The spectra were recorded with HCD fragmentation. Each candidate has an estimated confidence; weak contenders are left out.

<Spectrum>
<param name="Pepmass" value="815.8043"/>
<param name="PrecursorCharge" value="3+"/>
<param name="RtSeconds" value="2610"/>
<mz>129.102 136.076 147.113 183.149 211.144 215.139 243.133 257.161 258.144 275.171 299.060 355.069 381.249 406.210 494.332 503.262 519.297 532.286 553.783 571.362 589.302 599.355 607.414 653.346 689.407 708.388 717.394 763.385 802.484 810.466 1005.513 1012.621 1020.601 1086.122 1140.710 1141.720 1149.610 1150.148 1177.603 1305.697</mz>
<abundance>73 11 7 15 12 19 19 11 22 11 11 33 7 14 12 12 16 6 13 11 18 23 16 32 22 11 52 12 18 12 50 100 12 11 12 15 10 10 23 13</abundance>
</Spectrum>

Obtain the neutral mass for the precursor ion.
Neutral mass: 2444.391 Da; formula: (m/z − 1.00728) × 3.

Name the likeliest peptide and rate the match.
LELSRPHGDTAKKPIIGILMQK
Match confidence: near certain
Not ruled out: none close

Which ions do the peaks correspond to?
1012.621 is y9 | 129.102 is y1-H2O | 717.394 is b13²⁺ | 1005.513 is b9 | 653.346 is b12²⁺ | 599.355 is b5 | 1177.603 is b11 | 689.407 is y6 | 258.144 is y2-NH3 | 215.139 is a2 | 243.133 is b2 | 589.302 is b11²⁺ | 802.484 is y7 | 607.414 is internal-PIIGIL | 519.297 is y4 | 1141.720 is y10 iso1 | 183.149 is internal-PI-CO | 406.210 is y3 | 553.783 is b10²⁺ | 1305.697 is b12 | 1140.710 is y10 | 494.332 is internal-PIIGI | 1020.601 is b19²⁺ | 503.262 is b9²⁺ | 211.144 is internal-PI | 708.388 is b13-H2O²⁺ | 257.161 is y2-H2O | 1086.122 is b20²⁺ | 275.171 is y2 | 1150.148 is b21²⁺ | 381.249 is internal-PIIG | 147.113 is y1

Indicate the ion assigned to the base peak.
The peak at m/z 1012.621 is the ion y9, which here means the last 9 residues (PIIGILMQK), charge 1+.

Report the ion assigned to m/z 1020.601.
Ion: b19²⁺. m/z: 1020.601. Corresponds to the first 19 residues (LELSRPHGDTAKKPIIGIL), charge 2+.